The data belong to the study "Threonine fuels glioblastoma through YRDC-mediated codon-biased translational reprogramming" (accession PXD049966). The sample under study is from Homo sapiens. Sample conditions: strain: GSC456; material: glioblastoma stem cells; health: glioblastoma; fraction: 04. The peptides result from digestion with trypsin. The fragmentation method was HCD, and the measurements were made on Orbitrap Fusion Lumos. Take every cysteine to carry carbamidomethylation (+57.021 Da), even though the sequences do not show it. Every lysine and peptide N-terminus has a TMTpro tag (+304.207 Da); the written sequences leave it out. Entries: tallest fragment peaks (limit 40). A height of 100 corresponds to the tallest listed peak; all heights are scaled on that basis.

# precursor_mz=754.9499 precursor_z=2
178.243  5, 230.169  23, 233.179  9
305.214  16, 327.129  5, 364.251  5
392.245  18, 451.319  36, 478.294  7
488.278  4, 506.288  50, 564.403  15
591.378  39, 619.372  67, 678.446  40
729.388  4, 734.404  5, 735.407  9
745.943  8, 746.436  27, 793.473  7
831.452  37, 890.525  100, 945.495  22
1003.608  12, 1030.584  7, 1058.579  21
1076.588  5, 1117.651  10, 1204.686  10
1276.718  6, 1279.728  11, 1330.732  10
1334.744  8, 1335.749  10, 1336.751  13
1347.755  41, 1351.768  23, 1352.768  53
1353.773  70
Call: SNLPDNLK
Match probability: 99%
Mods: only the fixed ones
Formula: C54[13C]14H115N13[15N]4O20
Matched intensity: 64%
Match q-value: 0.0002
Taxon: Homo sapiens
Stretches of unproven order: none
Marked peaks:
y(5)	890.525
b(3)	619.372
b(2)	506.288
y(3)	678.446
a(3)	591.378
b(5)	831.452
y(1)	451.319
prec-NH3²⁺	746.436
b(6)	945.495
b(7)	1058.579
b(1)	392.245
intact tag	305.214
y(2)	564.403
y(6)	1003.608
y(7)	1117.651
prec-H2O²⁺	745.943
y(4)	793.473
a(7)	1030.584
a(2)	478.294
PDN internal	327.129
a(1)	364.251
b(2)-H2O	488.278